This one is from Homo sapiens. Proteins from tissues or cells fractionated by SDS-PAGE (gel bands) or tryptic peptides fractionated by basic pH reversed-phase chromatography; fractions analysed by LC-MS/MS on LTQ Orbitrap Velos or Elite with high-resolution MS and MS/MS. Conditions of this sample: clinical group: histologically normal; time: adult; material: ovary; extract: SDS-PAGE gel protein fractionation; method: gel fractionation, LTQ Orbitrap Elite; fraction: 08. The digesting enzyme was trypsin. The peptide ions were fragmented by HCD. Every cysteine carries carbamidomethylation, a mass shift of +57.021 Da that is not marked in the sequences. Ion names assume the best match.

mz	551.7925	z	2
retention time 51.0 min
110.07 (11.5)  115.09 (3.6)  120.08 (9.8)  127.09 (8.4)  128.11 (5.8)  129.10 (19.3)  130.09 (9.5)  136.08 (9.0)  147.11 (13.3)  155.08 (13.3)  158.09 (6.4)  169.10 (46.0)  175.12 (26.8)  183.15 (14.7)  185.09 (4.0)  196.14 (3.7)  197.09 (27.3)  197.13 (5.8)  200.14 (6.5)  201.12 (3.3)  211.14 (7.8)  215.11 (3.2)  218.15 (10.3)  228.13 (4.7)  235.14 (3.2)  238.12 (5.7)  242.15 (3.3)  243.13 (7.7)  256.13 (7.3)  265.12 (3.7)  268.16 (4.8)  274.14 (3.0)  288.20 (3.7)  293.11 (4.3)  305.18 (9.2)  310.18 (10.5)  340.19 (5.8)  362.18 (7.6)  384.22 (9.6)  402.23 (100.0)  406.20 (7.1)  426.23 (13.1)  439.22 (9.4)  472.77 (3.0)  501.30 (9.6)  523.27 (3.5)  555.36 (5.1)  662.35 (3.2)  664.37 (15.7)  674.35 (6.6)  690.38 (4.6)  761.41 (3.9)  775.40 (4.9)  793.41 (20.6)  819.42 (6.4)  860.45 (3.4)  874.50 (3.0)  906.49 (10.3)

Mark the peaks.
147.11 → y(1) +K
218.15 → y(2) +A
305.18 → y(3) +S
402.23 → y(4) +P
501.30 → y(5) +V
664.37 → y(6) +Y
793.41 → y(7) +E
906.49 → y(8) +L
197.09 → b(2) +[Acetyl]-GP
310.18 → b(3) +L
439.22 → b(4) +E
129.10 → y(1)-H2O
130.09 → y(1)-NH3
200.14 → y(2)-H2O
201.12 → y(2)-NH3
384.22 → y(4)-H2O
242.15 → y(5)-H2O^2+
775.40 → y(7)-H2O
169.10 → a(2)
183.15 → int. PL-CO
185.09 → int. PS
197.13 → int. VP
211.14 → int. PL
238.12 → int. PSA-H2O
243.13 → int. LE
256.13 → int. PSA
265.12 → int. EY-CO
293.11 → int. EY
340.19 → int. PLE
406.20 → int. LEY
136.08 → imm Y

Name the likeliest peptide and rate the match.
[Acetyl]-GPLEYVPSAK (confidence 99%)

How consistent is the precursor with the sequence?
Using the theoretical m/z of 551.7926, one obtains an error of -0.2 ppm.

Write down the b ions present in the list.
b2, b3 and b4.

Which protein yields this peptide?
Major vault protein (MVP, Q14764), residues 361 to 370.

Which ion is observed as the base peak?
Ion: y(4). m/z: 402.23. Corresponds to the last 4 residues (PSAK), charge 1+.